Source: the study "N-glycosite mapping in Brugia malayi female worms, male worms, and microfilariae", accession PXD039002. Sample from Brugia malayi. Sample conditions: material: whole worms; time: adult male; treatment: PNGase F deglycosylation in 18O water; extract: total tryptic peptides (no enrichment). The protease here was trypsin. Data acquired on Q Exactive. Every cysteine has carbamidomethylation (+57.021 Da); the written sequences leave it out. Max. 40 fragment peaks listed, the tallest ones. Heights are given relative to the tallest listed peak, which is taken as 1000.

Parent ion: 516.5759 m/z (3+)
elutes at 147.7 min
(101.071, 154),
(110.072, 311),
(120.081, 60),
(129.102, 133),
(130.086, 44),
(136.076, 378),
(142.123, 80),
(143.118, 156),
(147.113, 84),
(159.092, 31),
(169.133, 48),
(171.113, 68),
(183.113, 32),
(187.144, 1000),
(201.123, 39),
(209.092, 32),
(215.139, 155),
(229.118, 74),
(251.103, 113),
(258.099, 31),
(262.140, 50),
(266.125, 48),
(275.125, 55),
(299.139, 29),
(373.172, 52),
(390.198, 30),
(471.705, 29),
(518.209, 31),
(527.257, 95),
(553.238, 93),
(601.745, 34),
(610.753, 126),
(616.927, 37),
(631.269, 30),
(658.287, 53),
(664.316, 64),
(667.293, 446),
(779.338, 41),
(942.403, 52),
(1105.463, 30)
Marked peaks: y1+ = 147.113; y2+ = 262.140; y3+ = 390.198; y4+ = 527.257; y5+ = 664.316; y6+ = 779.338; y7+ = 942.403; y7++ = 471.705; y8+ = 1105.463; y8++ = 553.238; y9++ = 610.753; y10++ = 667.293; b2+ = 215.139; y1-H2O+ = 129.102; y1-NH3+ = 130.086; y3-NH3+ = 373.172; y9-H2O++ = 601.745; y10-H2O++ = 658.287; a2+ = 187.144; int. ID-CO = 201.123; int. ID = 229.118; int. HQ = 266.125; int. HH = 275.125; int. DHHQ = 518.209; imm(Q) = 101.071; imm(H) = 110.072; imm(Y) = 136.076
Proposed peptide: TIIDYYDHHQDK
Estimated confidence: confident
Alternatives: none found
Chemical formula: C69H98N18O23
Precursor error: +0.4 ppm
Share of listed intensity explained: 83%
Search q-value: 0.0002
Protein match: Alpha-galactosidase (Bma-gana-1, A0A1P6C4X6)
Taxon: Brugia malayi
Stretches of unproven order: T1-I2